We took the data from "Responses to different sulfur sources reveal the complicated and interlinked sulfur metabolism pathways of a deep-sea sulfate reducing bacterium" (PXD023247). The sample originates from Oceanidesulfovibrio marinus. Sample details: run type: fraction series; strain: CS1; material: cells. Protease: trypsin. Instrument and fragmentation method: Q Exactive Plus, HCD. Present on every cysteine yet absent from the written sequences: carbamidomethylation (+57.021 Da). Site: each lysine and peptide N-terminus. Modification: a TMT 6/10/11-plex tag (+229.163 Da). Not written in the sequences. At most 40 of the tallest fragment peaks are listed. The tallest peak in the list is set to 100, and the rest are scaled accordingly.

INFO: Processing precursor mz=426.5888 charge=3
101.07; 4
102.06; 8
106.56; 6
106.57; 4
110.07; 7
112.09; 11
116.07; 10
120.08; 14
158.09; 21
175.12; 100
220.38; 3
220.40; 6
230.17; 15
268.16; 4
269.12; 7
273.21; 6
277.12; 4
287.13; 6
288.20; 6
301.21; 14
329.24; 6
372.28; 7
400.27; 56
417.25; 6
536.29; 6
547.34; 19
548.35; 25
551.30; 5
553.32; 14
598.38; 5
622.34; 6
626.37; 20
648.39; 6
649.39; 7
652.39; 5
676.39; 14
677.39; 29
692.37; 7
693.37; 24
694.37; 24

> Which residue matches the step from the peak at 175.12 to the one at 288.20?
A gap of 113.08 fits leucine or isoleucine (L/I), residue mass 113.08.

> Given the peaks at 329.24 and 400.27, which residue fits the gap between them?
The peaks are 71.03 apart, matching alanine (A) with residue mass 71.04.

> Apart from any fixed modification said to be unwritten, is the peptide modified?
No, none to report.

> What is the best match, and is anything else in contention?
VAPEVQHLR
Reliability: confident

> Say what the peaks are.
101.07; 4 imm(Q)
102.06; 8 imm(E)
106.56; 6 unassigned
106.57; 4 unassigned
110.07; 7 imm(H)
112.09; 11 imm(R-NH3)
116.07; 10 unassigned
120.08; 14 unassigned
158.09; 21 y1-NH3
175.12; 100 y1
220.38; 3 unassigned
220.40; 6 unassigned
230.17; 15 tag ion
268.16; 4 unassigned
269.12; 7 unassigned
273.21; 6 unassigned
277.12; 4 unassigned
287.13; 6 unassigned
288.20; 6 y2
301.21; 14 unassigned
329.24; 6 b1
372.28; 7 a2
400.27; 56 b2
417.25; 6 unassigned
536.29; 6 y4-NH3
547.34; 19 unassigned
548.35; 25 unassigned
551.30; 5 unassigned
553.32; 14 y4
598.38; 5 a4
622.34; 6 unassigned
626.37; 20 b4
648.39; 6 unassigned
649.39; 7 unassigned
652.39; 5 y5
676.39; 14 unassigned
677.39; 29 unassigned
692.37; 7 unassigned
693.37; 24 unassigned
694.37; 24 unassigned

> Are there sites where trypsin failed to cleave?
Missed cleavages: none.

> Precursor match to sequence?
The theoretical m/z is 426.5891, which gives an error of -0.7 ppm.

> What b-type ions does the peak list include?
b1, b2 and b4.

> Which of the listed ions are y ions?
y1, y2, y4 and y5.